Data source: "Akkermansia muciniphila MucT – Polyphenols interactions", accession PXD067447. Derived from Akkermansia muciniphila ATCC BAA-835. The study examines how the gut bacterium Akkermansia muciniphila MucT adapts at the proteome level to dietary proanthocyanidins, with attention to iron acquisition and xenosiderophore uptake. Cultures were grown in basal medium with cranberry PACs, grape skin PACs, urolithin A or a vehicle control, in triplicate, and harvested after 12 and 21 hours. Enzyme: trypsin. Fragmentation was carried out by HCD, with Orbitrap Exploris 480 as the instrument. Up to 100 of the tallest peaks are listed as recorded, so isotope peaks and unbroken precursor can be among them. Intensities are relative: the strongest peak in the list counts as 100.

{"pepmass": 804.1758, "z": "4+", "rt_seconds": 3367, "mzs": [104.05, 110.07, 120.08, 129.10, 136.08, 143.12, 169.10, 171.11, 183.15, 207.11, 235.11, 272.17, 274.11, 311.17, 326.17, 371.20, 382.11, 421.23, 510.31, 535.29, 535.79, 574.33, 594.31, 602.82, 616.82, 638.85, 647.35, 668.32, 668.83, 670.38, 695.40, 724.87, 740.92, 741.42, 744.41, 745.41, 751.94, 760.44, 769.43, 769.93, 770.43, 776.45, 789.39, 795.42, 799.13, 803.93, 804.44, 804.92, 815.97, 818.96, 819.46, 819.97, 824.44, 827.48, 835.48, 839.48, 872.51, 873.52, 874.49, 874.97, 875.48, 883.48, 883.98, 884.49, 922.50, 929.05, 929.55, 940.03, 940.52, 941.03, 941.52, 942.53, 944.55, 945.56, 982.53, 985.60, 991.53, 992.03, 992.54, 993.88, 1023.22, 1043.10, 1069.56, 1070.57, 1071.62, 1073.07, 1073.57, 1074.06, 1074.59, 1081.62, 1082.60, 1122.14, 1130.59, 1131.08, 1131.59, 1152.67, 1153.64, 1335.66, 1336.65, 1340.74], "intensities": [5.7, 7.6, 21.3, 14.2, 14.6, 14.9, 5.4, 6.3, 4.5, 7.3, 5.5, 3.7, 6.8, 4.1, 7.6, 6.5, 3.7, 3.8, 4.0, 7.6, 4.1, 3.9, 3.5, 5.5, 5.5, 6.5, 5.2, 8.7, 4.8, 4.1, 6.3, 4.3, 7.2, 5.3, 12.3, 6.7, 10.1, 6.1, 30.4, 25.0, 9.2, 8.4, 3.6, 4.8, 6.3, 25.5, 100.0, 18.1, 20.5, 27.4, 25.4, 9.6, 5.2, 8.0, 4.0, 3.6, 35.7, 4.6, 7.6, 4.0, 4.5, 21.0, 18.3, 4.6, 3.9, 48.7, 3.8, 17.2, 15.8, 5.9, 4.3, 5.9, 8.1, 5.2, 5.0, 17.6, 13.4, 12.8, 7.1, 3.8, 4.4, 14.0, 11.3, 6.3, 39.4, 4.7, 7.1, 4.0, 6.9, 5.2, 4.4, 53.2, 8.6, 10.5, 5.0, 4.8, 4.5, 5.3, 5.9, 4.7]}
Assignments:
371.20	y3 +HSK
647.35	y5 +YL
760.44	y6 +L
944.55	y8 +AL
1081.62	y9 +H
1152.67	y10 +A
740.92	y13++ +SQL
769.43	y14++ +G
818.96	y15++ +V
883.48	y16++ +E
940.03	y17++ +L
991.53	y18++ +C
1073.07	y19++ +Y
1130.59	y20++ +D
1340.74	y24++
993.88	y27+++ +GNK
235.11	b2 +FS
744.41	b7
421.23	b8++ +P
1069.56	b10 +LD
535.29	b10++
616.82	b11++ +Y
1335.66	b12 +C
668.32	b12++
724.87	b13++ +L
789.39	b14++ +E
129.10	y1-H2O
874.49	y16-H2O++
874.97	y16-NH3++
982.53	y18-H2O++
824.44	b8-NH3
207.11	a2
326.17	PLD internal
382.11	DYC internal
110.07	immonium H
120.08	immonium F
136.08	immonium Y
535.79	b10++ isotope
668.83	b12++ isotope
741.42	y13++ isotope
745.41	b7 isotope
769.93	y14++ isotope
770.43	y14++ 2nd isotope
819.46	y15++ isotope
819.97	y15++ 2nd isotope
875.48	y16-NH3++ isotope
883.98	y16++ isotope
884.49	y16++ 2nd isotope
940.52	y17++ isotope
941.03	y17++ 2nd isotope
941.52	y17++ 3rd isotope
945.56	y8 isotope
992.03	y18++ isotope
992.54	y18++ 2nd isotope
1070.57	b10 isotope
1073.57	y19++ isotope
1131.08	y20++ isotope
1336.65	b12 isotope
Putative IDs:
* FSGNKPLPLDYCLEVGSQLAHALLYLHSK (prob. 99%)
Modifications: none
Elemental formula: C148H229N37O41S
Error: +1.5 ppm
Share of listed intensity explained: 49%
Backbone bonds with an ion: 18 of 28
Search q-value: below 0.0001
Protein's organism: Akkermansia muciniphila
Order taken from the database: F1-S2, G3-K5, P6-L7, S17-L19, A22-L23, Y25-L26, H27-K29